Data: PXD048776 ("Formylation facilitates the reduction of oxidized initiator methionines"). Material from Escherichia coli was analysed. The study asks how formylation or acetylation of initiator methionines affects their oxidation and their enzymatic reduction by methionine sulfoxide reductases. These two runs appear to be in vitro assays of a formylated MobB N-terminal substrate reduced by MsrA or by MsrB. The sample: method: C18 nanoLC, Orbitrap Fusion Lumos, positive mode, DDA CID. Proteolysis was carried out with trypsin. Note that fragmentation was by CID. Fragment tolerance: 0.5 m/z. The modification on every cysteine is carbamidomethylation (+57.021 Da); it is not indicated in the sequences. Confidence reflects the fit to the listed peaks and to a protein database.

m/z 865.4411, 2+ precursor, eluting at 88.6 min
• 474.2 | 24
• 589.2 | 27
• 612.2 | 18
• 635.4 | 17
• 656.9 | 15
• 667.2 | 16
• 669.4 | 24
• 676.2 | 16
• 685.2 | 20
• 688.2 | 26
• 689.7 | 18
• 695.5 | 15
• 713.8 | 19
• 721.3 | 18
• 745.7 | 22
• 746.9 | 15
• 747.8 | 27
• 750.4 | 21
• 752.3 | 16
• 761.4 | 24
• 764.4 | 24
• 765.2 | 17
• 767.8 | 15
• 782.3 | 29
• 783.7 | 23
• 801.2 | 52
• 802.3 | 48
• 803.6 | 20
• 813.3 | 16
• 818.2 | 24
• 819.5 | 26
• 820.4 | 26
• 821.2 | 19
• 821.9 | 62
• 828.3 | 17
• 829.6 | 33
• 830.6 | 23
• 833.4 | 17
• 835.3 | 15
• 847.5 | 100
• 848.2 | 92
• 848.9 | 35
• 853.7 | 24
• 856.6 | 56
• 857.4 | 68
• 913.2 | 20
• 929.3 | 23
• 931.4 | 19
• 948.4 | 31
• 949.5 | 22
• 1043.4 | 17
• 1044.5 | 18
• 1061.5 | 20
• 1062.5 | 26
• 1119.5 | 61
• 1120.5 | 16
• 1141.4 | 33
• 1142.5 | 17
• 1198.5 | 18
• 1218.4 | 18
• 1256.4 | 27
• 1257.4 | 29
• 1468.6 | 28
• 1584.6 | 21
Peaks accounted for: 857.4 (prec-17^2) | 821.9 (y15^2) | 856.6 (prec-18^2) | 801.2 (y7) | 1141.4 (b11) | 948.4 (y8) | 782.3 (b8) | 1468.6 (b14) | 1256.4 (b12) | 589.2 (y5) | 688.2 (y6) | 474.2 (y4) | 929.3 (b9) | 949.5 (y8 iso1) | 1061.5 (y9) | 931.4 (y8-17) | 1044.5 (y9-17) | 1198.5 (y10) | 1142.5 (b11 iso1) | 656.9 (y11^2)
Putative IDs:
- SGGTDNHLFLVDLVDK (0.99)
Formula: C76H120N20O26 | Calculated monoisotopic mass: 1728.8683 Da | Bonds covered: 10 of 15 | Neutral mass: 1728.868 Da | Order taken from the database: G2-D5, L13-V14, D15-K16